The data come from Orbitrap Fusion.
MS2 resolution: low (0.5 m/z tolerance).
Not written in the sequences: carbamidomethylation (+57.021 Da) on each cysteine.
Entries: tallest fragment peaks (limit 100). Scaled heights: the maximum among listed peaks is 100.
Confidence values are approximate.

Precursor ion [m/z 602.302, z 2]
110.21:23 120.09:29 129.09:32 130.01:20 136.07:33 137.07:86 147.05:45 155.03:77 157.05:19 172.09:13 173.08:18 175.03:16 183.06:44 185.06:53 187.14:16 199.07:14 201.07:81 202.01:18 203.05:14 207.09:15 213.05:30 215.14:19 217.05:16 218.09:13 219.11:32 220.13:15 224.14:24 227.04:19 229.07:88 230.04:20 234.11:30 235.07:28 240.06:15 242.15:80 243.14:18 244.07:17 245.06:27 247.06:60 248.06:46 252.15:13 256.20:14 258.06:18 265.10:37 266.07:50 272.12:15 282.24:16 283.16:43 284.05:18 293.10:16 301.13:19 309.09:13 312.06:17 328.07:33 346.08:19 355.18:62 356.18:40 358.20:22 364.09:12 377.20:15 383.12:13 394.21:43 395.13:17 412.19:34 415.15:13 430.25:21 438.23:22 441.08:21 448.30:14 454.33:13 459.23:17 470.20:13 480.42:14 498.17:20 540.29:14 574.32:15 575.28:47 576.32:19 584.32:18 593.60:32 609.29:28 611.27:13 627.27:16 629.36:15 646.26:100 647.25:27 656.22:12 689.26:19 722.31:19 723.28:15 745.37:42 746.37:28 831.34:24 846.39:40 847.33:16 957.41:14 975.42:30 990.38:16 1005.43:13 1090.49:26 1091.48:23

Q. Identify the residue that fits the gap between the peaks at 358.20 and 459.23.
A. Delta = 101.03; match: threonine (T) (residue mass 101.05).

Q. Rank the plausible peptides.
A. LDETVAYEQK(+8)
How sure: almost certain

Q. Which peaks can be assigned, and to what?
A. immonium Y = 136.07; y1-H2O = 137.07; y1 = 155.03; a2 = 201.07; b2 = 229.07; y2-H2O = 265.10; y2 = 283.16; b3 = 358.20; y3 = 412.19; b4-H2O = 441.08; b4 = 459.23; b5-H2O = 540.29; y4 = 575.28; y4 isotope = 576.32; precursor-H2O++ = 593.60; b6-H2O = 611.27; b6 = 629.36; y5 = 646.26; y5 isotope = 647.25; y6 = 745.37; y7 = 846.39; y7 isotope = 847.33; y8-H2O = 957.41; y8 = 975.42; y9 = 1090.49; y9 isotope = 1091.48

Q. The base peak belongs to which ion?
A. m/z 646.26 is y5: the last 5 residues (AYEQK), charge 1+.

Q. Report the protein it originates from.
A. Rho GTPase-activating protein 25 (ARHGAP25, P42331), residues 161 to 170.

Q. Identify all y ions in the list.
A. y1, y2, y3, y4, y5, y6, y7, y8 and y9.

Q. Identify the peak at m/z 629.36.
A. What appears at m/z 629.36 is b6, namely the first 6 residues (LDETVA), charge 1+.